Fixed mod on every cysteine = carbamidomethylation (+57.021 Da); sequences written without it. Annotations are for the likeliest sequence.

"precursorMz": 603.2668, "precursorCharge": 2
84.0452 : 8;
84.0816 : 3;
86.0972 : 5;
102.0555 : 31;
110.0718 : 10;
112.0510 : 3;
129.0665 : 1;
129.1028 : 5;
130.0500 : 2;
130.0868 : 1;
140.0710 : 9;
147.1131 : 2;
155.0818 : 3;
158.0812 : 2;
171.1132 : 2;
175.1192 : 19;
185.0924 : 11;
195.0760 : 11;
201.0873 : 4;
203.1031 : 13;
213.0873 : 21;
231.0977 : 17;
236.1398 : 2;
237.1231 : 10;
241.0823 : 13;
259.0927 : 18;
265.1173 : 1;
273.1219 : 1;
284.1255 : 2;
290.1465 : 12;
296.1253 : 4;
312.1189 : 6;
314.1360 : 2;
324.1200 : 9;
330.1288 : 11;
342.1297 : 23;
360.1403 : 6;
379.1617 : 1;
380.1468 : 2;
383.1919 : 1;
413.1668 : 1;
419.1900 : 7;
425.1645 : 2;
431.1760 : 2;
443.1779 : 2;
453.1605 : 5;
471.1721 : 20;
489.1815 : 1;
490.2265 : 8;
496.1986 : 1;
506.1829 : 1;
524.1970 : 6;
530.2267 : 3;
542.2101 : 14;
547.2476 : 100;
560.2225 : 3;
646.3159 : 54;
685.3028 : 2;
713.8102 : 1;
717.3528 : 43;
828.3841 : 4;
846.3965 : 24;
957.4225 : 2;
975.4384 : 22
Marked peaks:
ion	m/z
y1 +R	175.1192
y2 +D	290.1465
y3 +E	419.1900
y4 +A	490.2265
y5 +G	547.2476
y6 +V	646.3159
y7 +A	717.3528
y8 +E	846.3965
y9 +E	975.4384
b2 +ET	231.0977
b3 +E	360.1403
b4 +E	489.1815
b5 +A	560.2225
y2-NH3	273.1219
y5-NH3	530.2267
y8-H2O	828.3841
y9-H2O	957.4225
b2-H2O	213.0873
b3-H2O	342.1297
b4-H2O	471.1721
b5-H2O	542.2101
a1	102.0555
a2	203.1031
internal GA	129.0665
internal AV	171.1132
internal EA	201.0873
internal EE-H2O	241.0823
internal EE	259.0927
internal EEA-H2O	312.1189
internal EEA	330.1288
internal TEEA	431.1760
Imm-E-H2O	84.0452
Likeliest peptide: ETEEAVGAEDR
Match confidence: confident
Modified residues: none
Elemental formula: C47H76N14O23
Monoisotopic mass: 1204.5208 Da
Explained intensity: 81%
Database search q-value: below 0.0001
Source protein: Trigger factor (tig, Q7N0L2)
Protein positions: 153-163
Organism: Photorhabdus laumondii
Neutral mass: 1204.519 Da
Residues whose order the peaks leave open: E1-T2

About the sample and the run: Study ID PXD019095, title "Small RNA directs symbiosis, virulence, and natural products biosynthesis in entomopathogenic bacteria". Sample organism: Photorhabdus laumondii. Protease for the digest: trypsin. What were the spectra measured on? Q Exactive.